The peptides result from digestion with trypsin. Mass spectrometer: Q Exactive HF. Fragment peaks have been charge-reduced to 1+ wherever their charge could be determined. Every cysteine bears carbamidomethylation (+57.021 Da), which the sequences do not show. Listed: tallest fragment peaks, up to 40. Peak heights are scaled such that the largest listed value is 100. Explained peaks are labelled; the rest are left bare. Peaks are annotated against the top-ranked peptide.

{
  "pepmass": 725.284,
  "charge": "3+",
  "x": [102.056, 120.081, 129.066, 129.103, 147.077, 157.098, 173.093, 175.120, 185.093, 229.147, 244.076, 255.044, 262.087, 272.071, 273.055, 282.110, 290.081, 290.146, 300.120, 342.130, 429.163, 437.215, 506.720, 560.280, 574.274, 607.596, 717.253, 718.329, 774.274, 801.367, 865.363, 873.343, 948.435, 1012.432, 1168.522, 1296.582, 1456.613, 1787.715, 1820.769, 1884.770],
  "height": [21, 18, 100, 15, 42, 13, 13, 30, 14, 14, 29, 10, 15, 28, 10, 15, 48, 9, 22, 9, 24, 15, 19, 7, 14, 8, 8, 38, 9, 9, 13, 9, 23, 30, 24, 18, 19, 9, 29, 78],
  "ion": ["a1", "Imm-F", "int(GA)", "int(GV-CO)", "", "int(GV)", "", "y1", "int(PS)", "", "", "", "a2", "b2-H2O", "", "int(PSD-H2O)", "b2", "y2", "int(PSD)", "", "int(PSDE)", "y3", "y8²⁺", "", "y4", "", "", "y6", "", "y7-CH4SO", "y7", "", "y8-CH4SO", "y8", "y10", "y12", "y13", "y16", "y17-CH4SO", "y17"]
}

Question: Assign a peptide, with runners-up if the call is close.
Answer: ECPSDECGAGVFM[Oxidation]GSHFDR
ID confidence: high, 99%

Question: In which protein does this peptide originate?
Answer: Ubiquitin-ribosomal protein eS31 fusion protein (Rps27a, P62983), residues 120 to 138.

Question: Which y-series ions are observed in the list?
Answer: y1, y2, y3, y4, y6, y7, y8, y10, y12, y13, y16 and y17.

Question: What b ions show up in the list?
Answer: b2.

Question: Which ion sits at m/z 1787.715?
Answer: For m/z 1787.715, the assignment is y16: the last 16 residues (SDECGAGVFMGSHFDR), charge 1+.